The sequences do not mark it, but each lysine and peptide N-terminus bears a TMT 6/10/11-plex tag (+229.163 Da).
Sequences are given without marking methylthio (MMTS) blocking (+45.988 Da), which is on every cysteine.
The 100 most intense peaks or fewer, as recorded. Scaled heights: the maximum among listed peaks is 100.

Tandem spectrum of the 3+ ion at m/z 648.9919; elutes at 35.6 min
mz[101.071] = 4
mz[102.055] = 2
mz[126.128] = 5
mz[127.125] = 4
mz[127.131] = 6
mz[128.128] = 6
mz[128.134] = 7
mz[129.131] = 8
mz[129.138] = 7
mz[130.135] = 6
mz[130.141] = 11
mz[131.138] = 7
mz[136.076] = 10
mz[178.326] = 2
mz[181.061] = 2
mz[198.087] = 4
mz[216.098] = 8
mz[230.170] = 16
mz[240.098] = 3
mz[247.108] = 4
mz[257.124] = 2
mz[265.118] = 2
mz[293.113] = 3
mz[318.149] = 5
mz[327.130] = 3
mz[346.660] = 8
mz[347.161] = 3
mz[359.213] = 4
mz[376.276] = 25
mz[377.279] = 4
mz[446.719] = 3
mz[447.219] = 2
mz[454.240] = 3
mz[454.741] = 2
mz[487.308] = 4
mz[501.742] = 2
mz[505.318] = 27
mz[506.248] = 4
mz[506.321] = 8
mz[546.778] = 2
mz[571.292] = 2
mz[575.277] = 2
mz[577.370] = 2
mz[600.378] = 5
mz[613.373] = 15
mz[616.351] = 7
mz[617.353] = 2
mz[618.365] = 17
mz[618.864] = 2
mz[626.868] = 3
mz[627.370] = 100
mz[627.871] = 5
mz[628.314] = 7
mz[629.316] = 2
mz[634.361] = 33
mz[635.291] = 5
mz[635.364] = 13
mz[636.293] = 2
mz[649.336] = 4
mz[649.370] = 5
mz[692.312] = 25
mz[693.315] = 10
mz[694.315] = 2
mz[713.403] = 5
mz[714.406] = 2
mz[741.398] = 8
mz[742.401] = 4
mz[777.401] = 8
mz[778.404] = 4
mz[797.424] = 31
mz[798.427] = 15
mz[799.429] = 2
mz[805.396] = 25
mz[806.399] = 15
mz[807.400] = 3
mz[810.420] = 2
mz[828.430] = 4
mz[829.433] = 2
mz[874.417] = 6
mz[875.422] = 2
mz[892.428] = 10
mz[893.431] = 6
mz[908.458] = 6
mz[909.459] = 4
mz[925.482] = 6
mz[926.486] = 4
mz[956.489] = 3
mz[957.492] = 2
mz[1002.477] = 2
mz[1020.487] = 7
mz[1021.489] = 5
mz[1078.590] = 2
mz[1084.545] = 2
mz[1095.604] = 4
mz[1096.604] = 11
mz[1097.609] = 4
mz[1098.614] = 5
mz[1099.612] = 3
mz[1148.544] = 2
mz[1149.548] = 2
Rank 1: EM(+15.99)EGLSQQYEEK, high, 99%
Modified residues: oxidation on M2 | Formula: C77[13C]8H135N17[15N]2O30S | Theoretical neutral mass: 1943.9552 Da | Precursor mass error: -0.7 ppm | Share of listed intensity explained: 68% | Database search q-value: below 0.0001 | Measured neutral mass: 1943.954 Da
Explained peaks:
imm Q	101.071
imm E	102.055
reporter ion	126.128
reporter ion	127.125
reporter ion	127.131
reporter ion	128.128
reporter ion	128.134
reporter ion	129.131
reporter ion	129.138
reporter ion	130.135
reporter ion	130.141
reporter ion	131.138
imm Y	136.076
internal SQ-H2O	198.087
internal SQ	216.098
cleaved tag	230.170
internal QQ	257.124
internal YE-CO	265.118
internal YE	293.113
b1	359.213
y1	376.276
y1 13C	377.279
y5-H2O++	454.240
y5-H2O++ 13C	454.741
y2-H2O	487.308
y2	505.318
b2	506.248
y2 13C	506.321
b3-CH4SO	571.292
y3-H2O	616.351
y3-H2O 13C	617.353
b4-CH4SO	628.314
b4-CH4SO 13C	629.316
y3	634.361
b3	635.291
y3 13C	635.364
b3 13C	636.293
b4	692.312
b4 13C	693.315
b4 13C2	694.315
b5-CH4SO	741.398
b5-CH4SO 13C	742.401
a5	777.401
a5 13C	778.404
y4	797.424
y4 13C	798.427
y4 13C2	799.429
b5	805.396
b5 13C	806.399
b5 13C2	807.400
b6-CH4SO	828.430
b6-CH4SO 13C	829.433
b6-H2O	874.417
b6-H2O 13C	875.422
b6	892.428
b6 13C	893.431
y5-NH3	908.458
y5-NH3 13C	909.459
y5	925.482
y5 13C	926.486
b7-CH4SO	956.489
b7-CH4SO 13C	957.492
b7-H2O	1002.477
b7	1020.487
b7 13C	1021.489
b8-CH4SO	1084.545
b8	1148.544
b8 13C	1149.548

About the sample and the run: Organism of origin: Mus musculus. Sample details: strain: C57BL/6J; material: quadriceps muscle; extract: TiO2 phosphopeptide enrichment (acetyl-lysine flow-through); sex: male; mixed groups: young, aged, aged + Corylin, pooled reference. Enzyme: trypsin. The spectra were recorded on Orbitrap Fusion Lumos.